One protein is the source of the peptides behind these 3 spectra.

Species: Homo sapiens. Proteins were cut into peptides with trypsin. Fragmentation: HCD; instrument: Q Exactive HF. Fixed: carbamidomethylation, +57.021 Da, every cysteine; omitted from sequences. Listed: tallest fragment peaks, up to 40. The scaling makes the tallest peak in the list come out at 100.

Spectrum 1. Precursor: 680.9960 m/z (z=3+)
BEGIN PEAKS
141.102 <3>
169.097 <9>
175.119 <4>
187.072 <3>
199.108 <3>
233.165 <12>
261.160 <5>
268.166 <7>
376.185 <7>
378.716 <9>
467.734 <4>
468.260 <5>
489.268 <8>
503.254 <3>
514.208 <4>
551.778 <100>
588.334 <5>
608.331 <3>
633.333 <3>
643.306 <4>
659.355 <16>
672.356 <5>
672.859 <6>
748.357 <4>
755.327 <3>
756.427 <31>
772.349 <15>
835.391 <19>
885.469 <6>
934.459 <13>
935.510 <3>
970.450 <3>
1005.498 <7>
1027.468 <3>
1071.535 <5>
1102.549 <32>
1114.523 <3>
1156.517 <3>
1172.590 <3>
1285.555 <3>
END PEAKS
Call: KQEEQEPTGEEPAVLGGDK, probability 99%
Assignments:
BEGIN PEAKS
141.102 <3> [?]
169.097 <9> [?]
175.119 <4> [?]
187.072 <3> [?]
199.108 <3> [?]
233.165 <12> [?]
261.160 <5> [?]
268.166 <7> [int(PAV)]
376.185 <7> [y4]
378.716 <9> [y8++]
467.734 <4> [?]
468.260 <5> [?]
489.268 <8> [y5]
503.254 <3> [?]
514.208 <4> [?]
551.778 <100> [?]
588.334 <5> [y6]
608.331 <3> [?]
633.333 <3> [?]
643.306 <4> [b5]
659.355 <16> [?]
672.356 <5> [?]
672.859 <6> [?]
748.357 <4> [?]
755.327 <3> [b6-NH3]
756.427 <31> [y8]
772.349 <15> [b6]
835.391 <19> [?]
885.469 <6> [y9]
934.459 <13> [?]
935.510 <3> [?]
970.450 <3> [b8]
1005.498 <7> [?]
1027.468 <3> [b9]
1071.535 <5> [y11]
1102.549 <32> [?]
1114.523 <3> [?]
1156.517 <3> [b10]
1172.590 <3> [y12]
1285.555 <3> [b11]
END PEAKS

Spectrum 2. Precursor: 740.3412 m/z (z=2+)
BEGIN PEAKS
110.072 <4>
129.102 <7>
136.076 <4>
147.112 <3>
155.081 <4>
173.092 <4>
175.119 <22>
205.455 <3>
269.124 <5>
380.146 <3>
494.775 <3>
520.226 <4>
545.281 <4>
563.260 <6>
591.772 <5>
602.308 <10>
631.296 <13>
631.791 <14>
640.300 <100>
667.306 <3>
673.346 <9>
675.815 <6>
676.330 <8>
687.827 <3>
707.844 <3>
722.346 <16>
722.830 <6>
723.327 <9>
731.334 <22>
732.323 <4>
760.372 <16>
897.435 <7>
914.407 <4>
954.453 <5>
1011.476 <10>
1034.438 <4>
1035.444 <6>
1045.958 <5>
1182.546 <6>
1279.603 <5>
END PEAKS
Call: EAPGNGGHSAGPSWR, probability 99%
Assignments:
BEGIN PEAKS
110.072 <4> [imm. H]
129.102 <7> [?]
136.076 <4> [?]
147.112 <3> [?]
155.081 <4> [int(PG)]
173.092 <4> [a2]
175.119 <22> [y1]
205.455 <3> [?]
269.124 <5> [int(PGN)]
380.146 <3> [?]
494.775 <3> [?]
520.226 <4> [int(PGNGGH)]
545.281 <4> [y4]
563.260 <6> [y11++]
591.772 <5> [y12++]
602.308 <10> [y5]
631.296 <13> [y13-H2O++]
631.791 <14> [y13-NH3++]
640.300 <100> [y13++]
667.306 <3> [y14-NH3++]
673.346 <9> [y6]
675.815 <6> [y14++]
676.330 <8> [?]
687.827 <3> [?]
707.844 <3> [?]
722.346 <16> [?]
722.830 <6> [?]
723.327 <9> [?]
731.334 <22> [precursor-H2O++]
732.323 <4> [?]
760.372 <16> [y7]
897.435 <7> [y8]
914.407 <4> [?]
954.453 <5> [y9]
1011.476 <10> [y10]
1034.438 <4> [?]
1035.444 <6> [?]
1045.958 <5> [?]
1182.546 <6> [y12]
1279.603 <5> [y13]
END PEAKS

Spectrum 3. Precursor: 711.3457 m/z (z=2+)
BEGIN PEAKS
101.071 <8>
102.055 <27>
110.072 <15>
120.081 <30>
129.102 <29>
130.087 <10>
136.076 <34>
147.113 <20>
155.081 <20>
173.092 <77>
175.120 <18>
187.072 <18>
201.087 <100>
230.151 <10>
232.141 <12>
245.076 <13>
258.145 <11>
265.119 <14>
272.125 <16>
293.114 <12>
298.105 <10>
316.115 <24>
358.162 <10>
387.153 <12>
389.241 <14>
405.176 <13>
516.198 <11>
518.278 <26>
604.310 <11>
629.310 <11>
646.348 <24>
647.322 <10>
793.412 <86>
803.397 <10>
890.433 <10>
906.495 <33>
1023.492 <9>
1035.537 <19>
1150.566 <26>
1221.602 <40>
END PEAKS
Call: AEADEIFQELEK, probability 99%
Assignments:
BEGIN PEAKS
101.071 <8> [imm. Q]
102.055 <27> [imm. E]
110.072 <15> [?]
120.081 <30> [imm. F]
129.102 <29> [y1-H2O]
130.087 <10> [y1-NH3]
136.076 <34> [?]
147.113 <20> [y1]
155.081 <20> [?]
173.092 <77> [a2]
175.120 <18> [?]
187.072 <18> [int(AD)]
201.087 <100> [b2]
230.151 <10> [?]
232.141 <12> [?]
245.076 <13> [int(DE)]
258.145 <11> [y2-H2O]
265.119 <14> [?]
272.125 <16> [b3]
293.114 <12> [?]
298.105 <10> [int(EAD-H2O)]
316.115 <24> [int(EAD)]
358.162 <10> [int(DEI)]
387.153 <12> [b4]
389.241 <14> [y3]
405.176 <13> [int(FQE)]
516.198 <11> [b5]
518.278 <26> [y4]
604.310 <11> [?]
629.310 <11> [y5-NH3]
646.348 <24> [y5]
647.322 <10> [?]
793.412 <86> [y6]
803.397 <10> [?]
890.433 <10> [?]
906.495 <33> [y7]
1023.492 <9> [?]
1035.537 <19> [y8]
1150.566 <26> [y9]
1221.602 <40> [y10]
END PEAKS

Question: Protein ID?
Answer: DNA oxidative demethylase ALKBH2 (ALKBH2, Q6NS38).

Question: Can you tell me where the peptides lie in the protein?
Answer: KQEEQEPTGEEPAVLGGDK (16-34), EAPGNGGHSAGPSWR (44-58), AEADEIFQELEK (76-87).

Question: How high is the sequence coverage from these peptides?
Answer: 46 of the 261 residues, or 18%.